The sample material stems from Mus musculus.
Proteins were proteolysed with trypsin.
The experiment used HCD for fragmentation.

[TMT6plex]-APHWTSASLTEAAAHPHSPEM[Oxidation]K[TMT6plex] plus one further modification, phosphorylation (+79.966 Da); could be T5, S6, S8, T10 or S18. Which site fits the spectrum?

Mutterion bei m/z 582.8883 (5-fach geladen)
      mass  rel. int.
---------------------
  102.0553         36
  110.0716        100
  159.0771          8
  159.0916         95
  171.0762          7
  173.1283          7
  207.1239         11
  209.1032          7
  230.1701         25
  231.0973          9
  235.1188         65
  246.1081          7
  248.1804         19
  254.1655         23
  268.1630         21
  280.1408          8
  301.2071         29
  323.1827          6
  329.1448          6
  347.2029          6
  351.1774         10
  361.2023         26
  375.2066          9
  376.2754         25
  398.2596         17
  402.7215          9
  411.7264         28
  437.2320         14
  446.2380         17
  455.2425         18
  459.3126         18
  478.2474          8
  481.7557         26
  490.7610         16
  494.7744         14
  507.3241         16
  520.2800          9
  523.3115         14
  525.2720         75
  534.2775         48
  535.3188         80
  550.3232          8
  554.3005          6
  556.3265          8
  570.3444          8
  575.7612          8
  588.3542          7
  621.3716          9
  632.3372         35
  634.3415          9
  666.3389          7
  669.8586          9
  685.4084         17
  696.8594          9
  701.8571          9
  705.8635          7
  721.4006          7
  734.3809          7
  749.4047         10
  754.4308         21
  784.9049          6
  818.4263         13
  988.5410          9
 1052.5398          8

[TMT6plex]-APHWTSASLTEAAAHPHS[Phospho]PEM[Oxidation]K[TMT6plex], with S18 as the site. Supporting ion data: y7(2+) at 575.7612 and b11(2+) at 705.8635. Fit: S18, not T10. Judged by b8(2+) at 534.2775, y7(2+) at 575.7612 and b11(2+) at 705.8635, the fit is to S18 and not to S8. Judged by b6(2+) at 455.2425, b7(2+) at 490.7610 and b8(2+) at 534.2775, the fit is to S18 and not to S6.

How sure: 0.99
Fragment annotation: [(376.2754, "y1"), (523.3115, "y2"), (749.4047, "y4"), (375.2066, "y4(2+)"), (575.7612, "y7(2+)"), (301.2071, "b1"), (398.2596, "b2"), (535.3188, "b3"), (268.1630, "b3(2+)"), (721.4006, "b4"), (361.2023, "b4(2+)"), (411.7264, "b5(2+)"), (455.2425, "b6(2+)"), (490.7610, "b7(2+)"), (534.2775, "b8(2+)"), (705.8635, "b11(2+)"), (459.3126, "y2-CH4SO"), (588.3542, "y3-CH4SO"), (634.3415, "y3-H2O"), (685.4084, "y4-CH4SO"), (818.4263, "y5-H3PO4"), (478.2474, "y6-H3PO4(2+)"), (1052.5398, "y7-H3PO4"), (666.3389, "y10-H3PO4(2+)"), (701.8571, "y11-H3PO4(2+)"), (402.7215, "b5-H2O(2+)"), (446.2380, "b6-H2O(2+)"), (481.7557, "b7-H2O(2+)"), (525.2720, "b8-H2O(2+)"), (632.3372, "b10-H2O(2+)"), (696.8594, "b11-H2O(2+)"), (507.3241, "a3"), (159.0771, "internal SA"), (207.1239, "internal PH-CO"), (209.1032, "internal AH"), (231.0973, "internal TE"), (235.1188, "internal PH"), (246.1081, "internal SAS"), (280.1408, "internal AAH"), (351.1774, "internal AAAH"), (102.0553, "imm. E"), (110.0716, "imm. H"), (159.0916, "imm. W"), (230.1701, "tag ion")]